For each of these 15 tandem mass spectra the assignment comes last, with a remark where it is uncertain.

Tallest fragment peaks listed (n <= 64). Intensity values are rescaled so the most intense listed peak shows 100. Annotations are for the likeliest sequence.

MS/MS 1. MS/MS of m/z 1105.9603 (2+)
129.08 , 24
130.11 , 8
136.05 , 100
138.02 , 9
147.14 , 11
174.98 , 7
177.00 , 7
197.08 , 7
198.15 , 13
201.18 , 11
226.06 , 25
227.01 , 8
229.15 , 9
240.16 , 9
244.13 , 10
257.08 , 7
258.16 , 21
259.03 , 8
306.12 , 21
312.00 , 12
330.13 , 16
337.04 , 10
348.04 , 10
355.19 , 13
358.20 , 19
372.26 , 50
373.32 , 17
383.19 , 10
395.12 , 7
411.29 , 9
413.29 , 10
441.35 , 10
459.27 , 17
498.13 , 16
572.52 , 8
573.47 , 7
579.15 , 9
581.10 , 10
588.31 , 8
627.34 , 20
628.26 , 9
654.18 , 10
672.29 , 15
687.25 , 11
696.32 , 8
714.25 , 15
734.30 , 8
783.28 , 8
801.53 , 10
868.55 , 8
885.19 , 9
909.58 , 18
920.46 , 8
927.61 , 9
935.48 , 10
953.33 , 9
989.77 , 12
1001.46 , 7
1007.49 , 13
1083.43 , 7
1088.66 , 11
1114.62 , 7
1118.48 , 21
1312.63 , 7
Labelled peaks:
147.14  y1 +K
372.26  y3 +PQ
459.27  y4 +S
687.25  y6 +DL
1001.46  y9 +GEQ
1114.62  y10 +L
498.13  b5
627.34  b6 +E
714.25  b7 +S
129.08  y1-H2O
257.08  y2-H2O
258.16  y2-NH3
355.19  y3-NH3
1312.63  y12-H3PO4
696.32  b7-H2O
783.28  b8-H2O
441.35  y4-H2O or b4
373.32  y3 isotope
628.26  b6 isotope
Top hit: SESHGESSS[+79.9663]ELGEQDLSPQK (favoured); else SESHGESS[+79.9663]SELGEQDLSPQK (outside chance)

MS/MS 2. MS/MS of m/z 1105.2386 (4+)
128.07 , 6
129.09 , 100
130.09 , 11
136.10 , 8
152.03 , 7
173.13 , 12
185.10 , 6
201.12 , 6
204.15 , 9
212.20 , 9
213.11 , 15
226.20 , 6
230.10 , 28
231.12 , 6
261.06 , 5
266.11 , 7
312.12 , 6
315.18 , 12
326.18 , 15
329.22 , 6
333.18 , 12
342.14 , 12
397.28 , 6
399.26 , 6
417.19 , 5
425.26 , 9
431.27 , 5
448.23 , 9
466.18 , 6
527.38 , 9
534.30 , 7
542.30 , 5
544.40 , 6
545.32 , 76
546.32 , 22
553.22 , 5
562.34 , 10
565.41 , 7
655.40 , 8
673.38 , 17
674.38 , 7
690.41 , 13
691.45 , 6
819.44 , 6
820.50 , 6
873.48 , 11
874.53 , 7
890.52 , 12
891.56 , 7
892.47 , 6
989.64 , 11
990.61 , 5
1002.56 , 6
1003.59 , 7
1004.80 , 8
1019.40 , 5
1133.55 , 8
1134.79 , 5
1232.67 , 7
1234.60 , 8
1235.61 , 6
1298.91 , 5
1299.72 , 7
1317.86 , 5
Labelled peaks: none made
Top hit: no reliable match

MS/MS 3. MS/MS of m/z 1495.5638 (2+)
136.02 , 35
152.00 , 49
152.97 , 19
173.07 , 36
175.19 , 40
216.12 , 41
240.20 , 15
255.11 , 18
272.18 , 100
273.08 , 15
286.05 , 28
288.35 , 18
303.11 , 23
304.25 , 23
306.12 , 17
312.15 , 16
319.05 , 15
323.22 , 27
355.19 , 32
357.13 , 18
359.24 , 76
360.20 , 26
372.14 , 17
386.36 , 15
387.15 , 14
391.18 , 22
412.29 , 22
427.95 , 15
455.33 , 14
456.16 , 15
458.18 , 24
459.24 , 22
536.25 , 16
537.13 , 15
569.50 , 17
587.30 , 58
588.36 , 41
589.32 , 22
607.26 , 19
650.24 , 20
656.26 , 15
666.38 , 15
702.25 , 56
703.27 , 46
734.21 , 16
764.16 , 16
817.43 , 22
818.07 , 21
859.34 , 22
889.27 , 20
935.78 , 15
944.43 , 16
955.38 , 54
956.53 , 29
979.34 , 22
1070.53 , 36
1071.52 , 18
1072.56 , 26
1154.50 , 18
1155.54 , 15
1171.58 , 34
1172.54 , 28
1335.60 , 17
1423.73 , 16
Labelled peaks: none made
Top hit: no confident match

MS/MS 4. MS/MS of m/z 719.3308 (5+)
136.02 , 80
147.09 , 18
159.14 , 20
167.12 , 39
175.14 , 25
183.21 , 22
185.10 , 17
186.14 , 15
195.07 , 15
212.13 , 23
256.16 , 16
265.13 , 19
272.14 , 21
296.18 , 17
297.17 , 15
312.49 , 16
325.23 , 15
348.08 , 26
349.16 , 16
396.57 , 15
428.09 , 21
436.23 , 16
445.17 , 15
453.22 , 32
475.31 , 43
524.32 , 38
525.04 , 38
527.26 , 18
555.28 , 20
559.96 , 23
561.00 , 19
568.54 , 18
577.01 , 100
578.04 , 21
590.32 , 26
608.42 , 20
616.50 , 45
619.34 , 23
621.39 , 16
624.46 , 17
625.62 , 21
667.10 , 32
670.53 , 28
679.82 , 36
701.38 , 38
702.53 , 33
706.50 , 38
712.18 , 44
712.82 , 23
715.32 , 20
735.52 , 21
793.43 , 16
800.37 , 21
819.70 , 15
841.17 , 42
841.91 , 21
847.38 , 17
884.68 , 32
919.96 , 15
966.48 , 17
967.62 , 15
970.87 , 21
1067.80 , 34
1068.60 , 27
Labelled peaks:
175.14  y1 +R
272.14  y2 +P
527.26  y4 +VR
624.46  y5 +P
524.32  y10++
559.96  y11++ +A
616.50  y12++ +L
667.10  y13++ +T
841.17  y16++ +PNH
884.68  y17++ +S
919.96  y18++ +A
970.87  y19++ +T
679.82  y20+++ +P
348.08  b3-H3PO4
445.17  b4-H3PO4
800.37  b7-H3PO4
428.09  b3-H2O or y3
590.32  y17+++ or b10++
735.52  y14++ or y21+++
Top hit: T[+79.9663]PS[+79.9663]PPEEPSPLPS[+79.9663]PTASPNHTLAPASPAPVRPR (uncertain); else T[+79.9663]PS[+79.9663]PPEEPS[+79.9663]PLPSPTASPNHTLAPASPAPVRPR (outside chance)

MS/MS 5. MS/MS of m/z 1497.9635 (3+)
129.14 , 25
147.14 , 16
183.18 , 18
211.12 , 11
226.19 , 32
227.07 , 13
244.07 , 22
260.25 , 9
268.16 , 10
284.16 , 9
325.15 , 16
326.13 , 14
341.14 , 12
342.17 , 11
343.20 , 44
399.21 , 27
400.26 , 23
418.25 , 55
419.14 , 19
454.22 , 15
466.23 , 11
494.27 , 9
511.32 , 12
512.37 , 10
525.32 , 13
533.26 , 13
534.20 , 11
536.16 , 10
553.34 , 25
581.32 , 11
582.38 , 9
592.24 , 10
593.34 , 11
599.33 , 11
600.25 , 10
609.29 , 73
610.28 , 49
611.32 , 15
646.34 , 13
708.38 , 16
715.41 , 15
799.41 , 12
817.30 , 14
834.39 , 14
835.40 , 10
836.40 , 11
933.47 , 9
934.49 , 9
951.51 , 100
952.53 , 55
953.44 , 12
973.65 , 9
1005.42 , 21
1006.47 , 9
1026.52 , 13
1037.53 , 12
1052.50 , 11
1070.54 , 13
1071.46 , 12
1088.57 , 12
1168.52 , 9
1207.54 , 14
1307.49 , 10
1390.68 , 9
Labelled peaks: none made
Top hit: unidentified

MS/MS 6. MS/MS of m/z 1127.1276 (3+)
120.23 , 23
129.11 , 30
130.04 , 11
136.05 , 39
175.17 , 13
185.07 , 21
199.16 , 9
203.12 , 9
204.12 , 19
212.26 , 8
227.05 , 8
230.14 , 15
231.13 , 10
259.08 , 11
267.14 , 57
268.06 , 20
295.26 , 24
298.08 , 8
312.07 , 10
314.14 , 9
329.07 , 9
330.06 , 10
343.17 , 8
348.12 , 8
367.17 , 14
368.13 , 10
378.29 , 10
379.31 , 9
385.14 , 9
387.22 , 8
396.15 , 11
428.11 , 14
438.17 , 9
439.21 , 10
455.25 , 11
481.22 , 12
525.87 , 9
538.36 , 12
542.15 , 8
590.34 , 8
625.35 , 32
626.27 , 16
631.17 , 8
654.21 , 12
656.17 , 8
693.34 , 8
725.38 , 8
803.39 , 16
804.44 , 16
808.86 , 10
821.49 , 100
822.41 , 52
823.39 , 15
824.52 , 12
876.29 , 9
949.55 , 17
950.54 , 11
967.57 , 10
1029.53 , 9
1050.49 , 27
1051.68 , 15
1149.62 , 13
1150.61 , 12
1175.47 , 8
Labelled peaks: none made
Top hit: no reliable match

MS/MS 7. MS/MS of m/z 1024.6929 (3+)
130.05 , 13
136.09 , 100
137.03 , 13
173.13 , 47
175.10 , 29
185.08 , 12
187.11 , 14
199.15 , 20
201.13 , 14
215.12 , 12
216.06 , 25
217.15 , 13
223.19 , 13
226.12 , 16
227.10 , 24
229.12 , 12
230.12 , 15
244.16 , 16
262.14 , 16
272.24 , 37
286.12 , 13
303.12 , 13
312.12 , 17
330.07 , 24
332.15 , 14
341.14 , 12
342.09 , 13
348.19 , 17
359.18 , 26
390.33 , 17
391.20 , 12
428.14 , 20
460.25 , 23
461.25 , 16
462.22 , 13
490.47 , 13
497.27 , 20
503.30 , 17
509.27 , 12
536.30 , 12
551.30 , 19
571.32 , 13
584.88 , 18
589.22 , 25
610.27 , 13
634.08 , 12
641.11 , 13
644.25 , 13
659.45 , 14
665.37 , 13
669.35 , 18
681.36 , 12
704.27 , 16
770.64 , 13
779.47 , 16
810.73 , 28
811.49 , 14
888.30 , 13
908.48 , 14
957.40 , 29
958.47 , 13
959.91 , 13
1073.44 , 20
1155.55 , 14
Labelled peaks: none made
Top hit: not identified

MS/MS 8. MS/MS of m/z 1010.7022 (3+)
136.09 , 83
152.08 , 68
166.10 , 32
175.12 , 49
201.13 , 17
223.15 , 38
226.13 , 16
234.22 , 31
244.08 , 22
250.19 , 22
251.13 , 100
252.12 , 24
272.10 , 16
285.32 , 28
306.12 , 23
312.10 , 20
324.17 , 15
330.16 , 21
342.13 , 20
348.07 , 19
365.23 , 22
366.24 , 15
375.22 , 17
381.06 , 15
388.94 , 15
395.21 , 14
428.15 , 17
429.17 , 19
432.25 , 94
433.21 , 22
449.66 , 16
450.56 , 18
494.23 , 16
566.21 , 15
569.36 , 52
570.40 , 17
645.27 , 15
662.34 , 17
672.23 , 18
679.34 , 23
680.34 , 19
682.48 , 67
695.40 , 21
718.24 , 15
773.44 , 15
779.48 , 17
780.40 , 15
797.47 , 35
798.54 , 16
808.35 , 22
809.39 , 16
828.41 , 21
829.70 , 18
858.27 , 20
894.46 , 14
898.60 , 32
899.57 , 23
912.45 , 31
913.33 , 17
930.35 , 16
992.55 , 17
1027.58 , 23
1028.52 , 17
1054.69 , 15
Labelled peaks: none made
Top hit: no peptide assigned

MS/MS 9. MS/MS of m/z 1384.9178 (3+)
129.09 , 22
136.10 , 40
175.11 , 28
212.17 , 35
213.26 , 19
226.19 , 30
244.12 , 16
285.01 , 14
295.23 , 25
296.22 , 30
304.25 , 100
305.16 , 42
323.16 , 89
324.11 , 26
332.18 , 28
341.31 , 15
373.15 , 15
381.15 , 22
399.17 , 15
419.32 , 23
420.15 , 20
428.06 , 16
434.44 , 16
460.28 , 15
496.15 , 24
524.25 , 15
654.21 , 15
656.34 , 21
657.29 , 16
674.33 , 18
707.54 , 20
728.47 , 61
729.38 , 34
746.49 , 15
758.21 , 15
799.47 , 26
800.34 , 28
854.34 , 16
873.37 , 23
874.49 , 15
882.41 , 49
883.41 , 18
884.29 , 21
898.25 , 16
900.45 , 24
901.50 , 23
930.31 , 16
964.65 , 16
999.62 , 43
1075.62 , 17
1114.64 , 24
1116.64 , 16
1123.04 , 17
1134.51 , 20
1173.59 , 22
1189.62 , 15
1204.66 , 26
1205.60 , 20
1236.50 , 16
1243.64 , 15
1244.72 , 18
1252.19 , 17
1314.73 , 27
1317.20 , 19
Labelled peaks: none made
Top hit: unassigned

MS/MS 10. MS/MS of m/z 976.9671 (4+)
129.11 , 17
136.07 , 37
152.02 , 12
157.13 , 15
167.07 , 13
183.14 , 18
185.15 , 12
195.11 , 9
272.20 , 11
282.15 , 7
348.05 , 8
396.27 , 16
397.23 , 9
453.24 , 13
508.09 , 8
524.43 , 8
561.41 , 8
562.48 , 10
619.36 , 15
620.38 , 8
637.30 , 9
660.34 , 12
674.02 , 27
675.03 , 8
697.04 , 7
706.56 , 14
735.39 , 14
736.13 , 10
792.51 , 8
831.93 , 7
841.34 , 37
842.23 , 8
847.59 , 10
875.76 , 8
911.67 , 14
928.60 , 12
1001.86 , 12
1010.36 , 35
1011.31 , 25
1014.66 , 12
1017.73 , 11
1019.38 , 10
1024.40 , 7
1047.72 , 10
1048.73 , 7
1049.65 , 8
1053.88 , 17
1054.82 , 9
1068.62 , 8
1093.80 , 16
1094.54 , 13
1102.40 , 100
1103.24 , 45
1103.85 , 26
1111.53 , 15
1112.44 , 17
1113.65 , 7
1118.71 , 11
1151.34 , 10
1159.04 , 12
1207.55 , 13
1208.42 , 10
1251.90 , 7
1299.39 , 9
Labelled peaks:
272.20  y2 +PR
792.51  y7
1047.72  y10 +PAS
524.43  y10++
1118.71  y11 +A
841.34  y16++
706.56  y20+++
1151.34  y22++ +PS
1017.73  y29+++
185.15  b2 +IA
875.76  y17-H3PO4++
167.07  b2-H2O
396.27  b4-H3PO4
660.34  b6-H3PO4
674.02  y19+++ or y20-H3PO4+++
1010.36  y19++ or y20-H3PO4++
1102.40  y21++ or y22-H3PO4++
1112.44  b10-H3PO4 or b21-H3PO4++
1207.55  y23++ or y24-H3PO4++
1299.39  y26-H3PO4++ or y25++
1048.73  y10 isotope
Top hit: IAKT[+79.9663]PS[+79.9663]PPEEPSPLPSPTAS[+79.9663]PNHTLAPASPAPVRPR (uncertain); else IAKT[+79.9663]PS[+79.9663]PPEEPSPLPS[+79.9663]PTASPNHTLAPASPAPVRPR (outside chance); else IAKTPS[+79.9663]PPEEPS[+79.9663]PLPSPTAS[+79.9663]PNHTLAPASPAPVRPR (outside chance)

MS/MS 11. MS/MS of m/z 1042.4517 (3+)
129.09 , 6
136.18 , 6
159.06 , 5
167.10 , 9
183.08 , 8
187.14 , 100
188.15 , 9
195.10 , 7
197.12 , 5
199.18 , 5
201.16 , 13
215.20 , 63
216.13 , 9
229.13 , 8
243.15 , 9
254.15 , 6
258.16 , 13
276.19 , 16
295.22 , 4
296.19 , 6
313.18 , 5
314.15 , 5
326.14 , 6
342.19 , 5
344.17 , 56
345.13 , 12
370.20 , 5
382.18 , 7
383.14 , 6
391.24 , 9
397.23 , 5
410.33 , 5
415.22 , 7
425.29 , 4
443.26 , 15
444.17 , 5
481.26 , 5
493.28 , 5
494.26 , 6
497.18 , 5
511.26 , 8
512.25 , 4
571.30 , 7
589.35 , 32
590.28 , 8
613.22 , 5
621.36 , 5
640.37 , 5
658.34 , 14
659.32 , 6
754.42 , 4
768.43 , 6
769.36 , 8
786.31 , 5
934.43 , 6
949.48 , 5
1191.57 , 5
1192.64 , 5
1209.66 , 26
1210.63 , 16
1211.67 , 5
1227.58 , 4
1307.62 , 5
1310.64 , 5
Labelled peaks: none made
Top hit: no reliable match

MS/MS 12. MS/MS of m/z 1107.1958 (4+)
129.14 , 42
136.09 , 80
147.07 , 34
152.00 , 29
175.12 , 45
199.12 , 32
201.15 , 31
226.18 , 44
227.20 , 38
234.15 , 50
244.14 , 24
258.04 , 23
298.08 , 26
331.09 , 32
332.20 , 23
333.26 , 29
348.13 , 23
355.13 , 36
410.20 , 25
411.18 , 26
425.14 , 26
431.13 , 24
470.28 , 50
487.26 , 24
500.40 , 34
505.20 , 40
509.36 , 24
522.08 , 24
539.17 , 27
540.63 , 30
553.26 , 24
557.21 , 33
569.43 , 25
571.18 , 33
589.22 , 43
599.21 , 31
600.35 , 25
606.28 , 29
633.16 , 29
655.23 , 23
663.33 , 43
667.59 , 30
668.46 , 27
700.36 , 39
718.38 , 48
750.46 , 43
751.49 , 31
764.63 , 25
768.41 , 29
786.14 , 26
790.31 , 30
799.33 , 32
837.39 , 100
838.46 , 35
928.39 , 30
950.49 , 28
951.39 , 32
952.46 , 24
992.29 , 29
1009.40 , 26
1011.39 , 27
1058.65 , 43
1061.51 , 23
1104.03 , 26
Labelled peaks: none made
Top hit: none found

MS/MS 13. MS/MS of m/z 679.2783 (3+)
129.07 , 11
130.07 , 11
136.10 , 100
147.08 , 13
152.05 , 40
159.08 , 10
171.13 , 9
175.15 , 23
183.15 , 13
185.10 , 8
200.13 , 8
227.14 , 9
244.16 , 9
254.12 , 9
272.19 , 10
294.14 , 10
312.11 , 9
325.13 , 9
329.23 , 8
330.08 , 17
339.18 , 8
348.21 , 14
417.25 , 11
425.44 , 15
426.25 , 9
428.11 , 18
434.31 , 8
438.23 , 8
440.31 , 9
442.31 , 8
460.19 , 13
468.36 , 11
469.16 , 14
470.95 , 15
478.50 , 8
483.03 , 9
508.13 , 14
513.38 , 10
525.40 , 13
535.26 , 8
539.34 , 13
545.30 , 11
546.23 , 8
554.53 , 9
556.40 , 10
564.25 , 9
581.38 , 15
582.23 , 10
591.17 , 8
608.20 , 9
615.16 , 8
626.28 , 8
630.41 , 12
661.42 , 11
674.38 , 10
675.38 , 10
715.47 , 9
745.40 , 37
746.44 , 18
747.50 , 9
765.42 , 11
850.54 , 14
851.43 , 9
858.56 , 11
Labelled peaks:
175.15  y1 +R
417.25  y3 +IE
545.30  y4 +Q
674.38  y5 +E
745.40  y6 +A
858.56  y7 +I
185.10  b2 +SP
272.19  b3 +S
200.13  y3-H2O++
254.12  b3-H2O
244.16  a3
Top hit: SPSDSSTAS[+79.9663]T[+79.9663]PIAEQIER (outside chance); else SPSDSS[+79.9663]TAST[+79.9663]PIAEQIER (outside chance); else SPSDS[+79.9663]STAST[+79.9663]PIAEQIER (outside chance); else SPSDSST[+79.9663]AST[+79.9663]PIAEQIER (outside chance)

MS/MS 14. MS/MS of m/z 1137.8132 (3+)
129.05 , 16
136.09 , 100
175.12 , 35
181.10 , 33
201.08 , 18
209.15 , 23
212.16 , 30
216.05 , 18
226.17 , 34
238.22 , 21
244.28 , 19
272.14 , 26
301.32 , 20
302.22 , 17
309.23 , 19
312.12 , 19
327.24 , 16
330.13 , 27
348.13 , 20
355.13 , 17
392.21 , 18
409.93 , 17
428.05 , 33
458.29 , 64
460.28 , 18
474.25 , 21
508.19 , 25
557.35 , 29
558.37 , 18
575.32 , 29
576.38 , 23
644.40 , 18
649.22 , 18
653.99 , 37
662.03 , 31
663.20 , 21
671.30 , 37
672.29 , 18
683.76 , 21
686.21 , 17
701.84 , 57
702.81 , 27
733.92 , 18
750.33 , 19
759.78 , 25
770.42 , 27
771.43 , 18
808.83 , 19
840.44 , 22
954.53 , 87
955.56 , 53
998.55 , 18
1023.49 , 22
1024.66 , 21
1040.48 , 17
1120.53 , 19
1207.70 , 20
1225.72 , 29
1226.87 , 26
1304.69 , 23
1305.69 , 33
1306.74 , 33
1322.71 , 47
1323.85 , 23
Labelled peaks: none made
Top hit: unassigned

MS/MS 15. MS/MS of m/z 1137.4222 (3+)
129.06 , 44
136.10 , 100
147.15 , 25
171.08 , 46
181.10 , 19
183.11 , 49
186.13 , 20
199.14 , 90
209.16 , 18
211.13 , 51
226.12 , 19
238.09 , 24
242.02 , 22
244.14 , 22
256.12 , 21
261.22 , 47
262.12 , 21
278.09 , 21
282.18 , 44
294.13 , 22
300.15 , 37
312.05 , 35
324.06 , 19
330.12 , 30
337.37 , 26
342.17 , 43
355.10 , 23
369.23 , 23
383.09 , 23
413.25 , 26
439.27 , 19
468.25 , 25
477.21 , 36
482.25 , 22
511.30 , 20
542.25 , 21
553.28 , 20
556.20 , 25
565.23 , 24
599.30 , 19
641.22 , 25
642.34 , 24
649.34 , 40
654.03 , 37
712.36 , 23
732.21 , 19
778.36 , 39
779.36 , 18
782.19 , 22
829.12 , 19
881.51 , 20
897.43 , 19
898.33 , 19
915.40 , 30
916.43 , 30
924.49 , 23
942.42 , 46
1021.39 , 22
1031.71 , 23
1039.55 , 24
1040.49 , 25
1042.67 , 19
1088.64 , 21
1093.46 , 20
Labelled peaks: none made
Top hit: not identified

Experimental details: The origin of the sample is Mus musculus. The instrument in this experiment was Orbitrap Fusion Lumos. Fragments were measured at unit resolution, so match them within 0.5 m/z.